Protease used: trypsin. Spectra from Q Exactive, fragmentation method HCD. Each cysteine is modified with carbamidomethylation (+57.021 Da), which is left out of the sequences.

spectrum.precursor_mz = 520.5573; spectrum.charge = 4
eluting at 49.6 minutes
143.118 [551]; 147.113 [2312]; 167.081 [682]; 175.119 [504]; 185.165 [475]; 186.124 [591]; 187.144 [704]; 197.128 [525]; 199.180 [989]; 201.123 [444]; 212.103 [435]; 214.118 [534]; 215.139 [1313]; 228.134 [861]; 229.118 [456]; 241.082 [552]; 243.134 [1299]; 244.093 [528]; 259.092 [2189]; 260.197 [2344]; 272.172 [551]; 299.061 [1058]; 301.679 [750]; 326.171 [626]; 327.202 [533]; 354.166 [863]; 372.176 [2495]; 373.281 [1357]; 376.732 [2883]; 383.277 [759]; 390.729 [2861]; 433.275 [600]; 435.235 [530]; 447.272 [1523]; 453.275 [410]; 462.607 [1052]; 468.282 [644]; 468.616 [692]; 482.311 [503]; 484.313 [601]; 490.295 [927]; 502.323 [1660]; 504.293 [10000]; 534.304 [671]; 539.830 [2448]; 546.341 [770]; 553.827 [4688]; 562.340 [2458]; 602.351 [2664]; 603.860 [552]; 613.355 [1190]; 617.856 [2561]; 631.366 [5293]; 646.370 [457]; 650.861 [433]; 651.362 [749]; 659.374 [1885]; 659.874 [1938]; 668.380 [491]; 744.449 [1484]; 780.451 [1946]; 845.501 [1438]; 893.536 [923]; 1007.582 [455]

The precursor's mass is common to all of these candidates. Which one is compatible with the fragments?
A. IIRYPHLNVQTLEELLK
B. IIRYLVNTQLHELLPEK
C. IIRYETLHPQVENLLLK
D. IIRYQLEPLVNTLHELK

A. b and y ions matched in the spectrum: 19 for A, 3 for B, 6 for C and 4 for D.

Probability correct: 99%
Matched peaks:
147.113	y1+
186.124	NV-CO internal
187.144	y3++
197.128	TL-H2O internal
199.180	a2+
214.118	NV internal
215.139	TL internal
228.134	LN internal
241.082	EE-H2O internal
243.134	LE internal
259.092	EE internal
260.197	y2+
327.202	LNV internal
354.166	LEE-H2O internal
372.176	LEE internal
373.281	y3+
383.277	b3+
390.729	b6++
447.272	b7++
484.313	y4-H2O+
502.323	y4+
504.293	b8++
546.341	b4+
553.827	b9++
613.355	y5-H2O+
617.856	b10++
631.366	y5+
659.374	b11-H2O++
659.874	b11-H2O++ isotope
668.380	b11++
744.449	y6+
780.451	b6+
845.501	y7+
893.536	b7+
1007.582	b8+